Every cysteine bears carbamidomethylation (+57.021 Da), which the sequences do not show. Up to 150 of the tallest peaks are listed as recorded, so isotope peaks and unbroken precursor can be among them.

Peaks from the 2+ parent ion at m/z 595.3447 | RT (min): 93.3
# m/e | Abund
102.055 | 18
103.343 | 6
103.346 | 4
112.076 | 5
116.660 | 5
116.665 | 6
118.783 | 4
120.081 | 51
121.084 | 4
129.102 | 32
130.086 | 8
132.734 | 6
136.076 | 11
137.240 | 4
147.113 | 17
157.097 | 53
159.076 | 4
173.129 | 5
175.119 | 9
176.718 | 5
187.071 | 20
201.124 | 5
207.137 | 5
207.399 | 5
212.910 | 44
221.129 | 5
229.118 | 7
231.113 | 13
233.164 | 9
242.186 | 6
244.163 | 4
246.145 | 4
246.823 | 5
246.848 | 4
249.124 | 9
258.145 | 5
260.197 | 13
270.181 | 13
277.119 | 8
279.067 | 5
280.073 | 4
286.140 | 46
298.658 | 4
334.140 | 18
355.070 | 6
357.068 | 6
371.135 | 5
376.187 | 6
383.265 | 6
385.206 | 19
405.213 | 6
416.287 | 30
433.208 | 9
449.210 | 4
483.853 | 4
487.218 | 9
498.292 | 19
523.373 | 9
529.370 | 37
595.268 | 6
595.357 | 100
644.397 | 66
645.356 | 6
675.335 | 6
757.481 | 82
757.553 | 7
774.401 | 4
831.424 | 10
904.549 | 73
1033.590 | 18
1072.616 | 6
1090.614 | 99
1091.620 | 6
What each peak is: 147.113 (y1); 260.197 (y2); 416.287 (y3); 529.370 (y4); 644.397 (y5); 757.481 (y6); 904.549 (y7); 1033.590 (y8); 1090.614 (y9); 157.097 (b2); 286.140 (b3); 433.208 (b4); 774.401 (b7); 130.086 (y1-NH3); 242.186 (y2-H2O); 129.102 (a2); 258.145 (a3); 405.213 (a4); 159.076 (internal GE-CO); 187.071 (internal GE); 201.124 (internal LD-CO); 229.118 (internal LD); 249.124 (internal EF-CO); 270.181 (internal LK(+27.99)); 277.119 (internal EF); 334.140 (internal GEF); 376.187 (internal FLD); 383.265 (internal LK(+27.99)L); 385.206 (internal DLK(+27.99)); 498.292 (internal LDLK(+27.99)); 102.055 (imm(E)); 120.081 (imm(F)); 121.084 (imm(F) iso1); 1091.620 (y9 iso1)
Putative IDs:
  VGEFLDLK(+27.99)LK, probability 90%
PTMs: formylation on K8; Precursor mass error: -0.5 ppm; Protein match: Uncharacterized protein (AWC38_SpisGene4534, A0A2B4SQ90); Protein positions: 214-223; Species: Stylophora pistillata; Precursor neutral mass: 1188.675 Da; Order not shown by the fragments: none

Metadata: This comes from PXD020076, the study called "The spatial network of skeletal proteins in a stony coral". This sample is of Stylophora pistillata origin. Recorded for this sample: material: skeleton (cleaned skeletal powder); treatment: BS3 cross-linking; extract: EDTA-soluble skeletal organic matrix. Peptides were generated by digestion with trypsin. For these measurements the instrument was Q Exactive HF.